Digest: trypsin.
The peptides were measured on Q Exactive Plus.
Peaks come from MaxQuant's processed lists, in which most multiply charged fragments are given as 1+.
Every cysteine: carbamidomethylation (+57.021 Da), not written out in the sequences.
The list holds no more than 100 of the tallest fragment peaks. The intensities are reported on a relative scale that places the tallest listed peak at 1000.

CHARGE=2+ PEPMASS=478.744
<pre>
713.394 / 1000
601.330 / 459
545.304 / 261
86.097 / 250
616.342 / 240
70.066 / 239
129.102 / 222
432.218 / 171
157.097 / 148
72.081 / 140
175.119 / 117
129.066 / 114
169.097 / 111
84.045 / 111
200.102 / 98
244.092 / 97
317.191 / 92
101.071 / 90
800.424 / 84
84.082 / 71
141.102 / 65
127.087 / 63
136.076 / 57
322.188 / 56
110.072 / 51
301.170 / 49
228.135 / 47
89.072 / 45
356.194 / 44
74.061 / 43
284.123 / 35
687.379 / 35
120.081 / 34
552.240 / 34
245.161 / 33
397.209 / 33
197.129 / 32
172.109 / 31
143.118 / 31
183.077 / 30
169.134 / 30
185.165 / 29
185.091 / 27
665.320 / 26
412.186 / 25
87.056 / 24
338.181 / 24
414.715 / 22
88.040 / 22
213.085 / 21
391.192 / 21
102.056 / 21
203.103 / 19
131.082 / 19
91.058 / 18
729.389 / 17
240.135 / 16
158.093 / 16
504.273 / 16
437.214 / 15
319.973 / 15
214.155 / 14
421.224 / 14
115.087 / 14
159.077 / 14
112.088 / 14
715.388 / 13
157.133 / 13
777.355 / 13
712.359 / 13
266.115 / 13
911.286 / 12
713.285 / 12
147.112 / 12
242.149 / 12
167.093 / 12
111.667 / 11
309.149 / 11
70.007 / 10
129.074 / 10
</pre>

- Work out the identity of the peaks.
  70.066: P immonium
86.097: L/I immonium
88.040: D immonium
101.071: a2
112.088: R-NH3 immonium
129.066: b2
141.102: int PA-CO
158.093: y1-NH3
169.097: int PA
175.119: y1
185.091: int DP-CO
213.085: int DP
244.092: b3
284.123: int DPA
317.191: y3
397.209: int DPAL
412.186: b5
414.715: y8 2+
432.218: y4
545.304: y5
616.342: y6
713.394: y7

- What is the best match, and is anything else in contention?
  AGDPALDAAR (confidence 99%)

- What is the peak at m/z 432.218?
  The peak at m/z 432.218 comes from y4, that is, the last 4 residues (DAAR), charge 1+.